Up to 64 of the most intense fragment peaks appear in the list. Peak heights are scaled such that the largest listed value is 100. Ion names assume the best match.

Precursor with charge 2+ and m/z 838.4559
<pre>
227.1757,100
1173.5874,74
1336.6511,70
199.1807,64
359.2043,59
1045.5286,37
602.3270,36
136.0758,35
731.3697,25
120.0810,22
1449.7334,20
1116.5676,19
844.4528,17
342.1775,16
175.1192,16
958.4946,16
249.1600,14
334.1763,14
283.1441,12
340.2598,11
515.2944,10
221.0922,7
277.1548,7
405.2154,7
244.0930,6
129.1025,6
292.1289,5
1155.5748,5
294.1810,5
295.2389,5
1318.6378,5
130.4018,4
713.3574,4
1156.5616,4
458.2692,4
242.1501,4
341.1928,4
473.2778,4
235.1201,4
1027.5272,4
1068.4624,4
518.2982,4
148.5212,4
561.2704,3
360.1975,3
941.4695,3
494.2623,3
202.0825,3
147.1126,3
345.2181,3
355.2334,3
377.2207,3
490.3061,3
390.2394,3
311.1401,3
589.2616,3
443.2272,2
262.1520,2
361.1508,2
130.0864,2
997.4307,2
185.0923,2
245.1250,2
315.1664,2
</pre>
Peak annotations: 175.1192 is y1 +R; 262.1520 is y2 +S; 359.2043 is y3 +P; 458.2692 is y4 +V; 515.2944 is y5 +G; 602.3270 is y6 +S; 731.3697 is y7 +E; 844.4528 is y8 +L; 958.4946 is y9 +N; 1045.5286 is y10 +S; 1116.5676 is y11 +A; 1173.5874 is y12 +G; 1336.6511 is y13 +Y; 1449.7334 is y14 +I; 227.1757 is b2 +LL; 340.2598 is b3 +I; 245.1250 is y2-NH3; 341.1928 is y3-H2O; 342.1775 is y3-NH3; 713.3574 is y7-H2O; 941.4695 is y9-NH3; 1027.5272 is y10-H2O; 1155.5748 is y12-H2O; 1156.5616 is y12-NH3; 1318.6378 is y13-H2O; 199.1807 is a2; 185.0923 is int PS; 202.0825 is int SN; 221.0922 is int YG; 249.1600 is int IY-CO; 277.1548 is int IY; 292.1289 is int YGA; 315.1664 is int SNL; 334.1763 is int IYG; 390.2394 is int LIY; 405.2154 is int IYGA; 136.0758 is imm. Y
Best match: LLIYGASNLESGVPSR
Confidence: confident, 99%
Molecular formula: C74H122N20O24
Monoisotopic mass: 1674.8941 Da
Matched intensity: 86%
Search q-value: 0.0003
Observed mass: 1674.897 Da
Stretches of unproven order: none

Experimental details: Digestion of the proteins employed trypsin. Peptides were fragmented with HCD and the spectra were recorded on Q Exactive.